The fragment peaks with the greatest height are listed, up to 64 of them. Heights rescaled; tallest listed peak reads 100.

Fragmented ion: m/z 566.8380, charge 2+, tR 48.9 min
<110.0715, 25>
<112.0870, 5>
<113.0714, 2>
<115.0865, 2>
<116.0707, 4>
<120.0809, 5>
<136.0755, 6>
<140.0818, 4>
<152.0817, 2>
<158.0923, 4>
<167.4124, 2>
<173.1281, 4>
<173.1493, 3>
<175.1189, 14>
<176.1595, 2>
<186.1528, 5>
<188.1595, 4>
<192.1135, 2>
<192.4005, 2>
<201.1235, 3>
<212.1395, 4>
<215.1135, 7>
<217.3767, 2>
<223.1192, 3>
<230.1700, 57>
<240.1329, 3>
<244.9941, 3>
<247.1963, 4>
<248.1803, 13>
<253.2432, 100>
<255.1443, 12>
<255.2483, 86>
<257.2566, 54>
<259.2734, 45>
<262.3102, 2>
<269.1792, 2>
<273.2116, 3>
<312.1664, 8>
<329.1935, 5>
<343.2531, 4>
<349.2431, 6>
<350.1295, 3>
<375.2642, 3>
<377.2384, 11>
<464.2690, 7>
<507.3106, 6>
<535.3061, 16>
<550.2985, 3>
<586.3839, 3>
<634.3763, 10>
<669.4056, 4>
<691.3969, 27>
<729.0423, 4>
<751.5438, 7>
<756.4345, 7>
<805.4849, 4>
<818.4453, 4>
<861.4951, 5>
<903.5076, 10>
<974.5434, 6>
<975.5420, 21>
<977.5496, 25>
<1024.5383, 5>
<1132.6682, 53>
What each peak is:
y1 175.1189
y3 329.1935
y7 669.4056
y8 756.4345
b1 377.2384
b2 464.2690
b3 535.3061
b4 634.3763
b5 691.3969
b7 861.4951
y1-NH3 158.0923
y2-NH3 255.1443
y3-NH3 312.1664
a1 349.2431
a3 507.3106
precursor 1132.6682
immonium R-NH3 112.0870
immonium F 120.0809
intact tag 230.1700
Interpretation: [TMT6plex]-FSAVGLGPR, almost certain
Modified residues: a TMT 6/10/11-plex tag on the N-terminus
Formula: C49[13C]4H86N13[15N]O13
Monoisotopic mass: 1131.6603 Da
Error: +1.0 ppm
Intensity explained: 34%
Backbone bonds with an ion: 8 of 8
Neutral mass: 1131.661 Da

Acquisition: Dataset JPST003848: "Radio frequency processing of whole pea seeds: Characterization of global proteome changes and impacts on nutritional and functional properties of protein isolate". In terms of species, the sample is from Lathyrus oleraceus subsp. oleraceus. Protein isolate from pea seeds, TMT labelling, fractionation into 8 fractions per plex, LC-MS/MS on Q Exactive. The sample: material: seed protein isolate. Digestion protease: trypsin. The mass spectrometer was Q Exactive.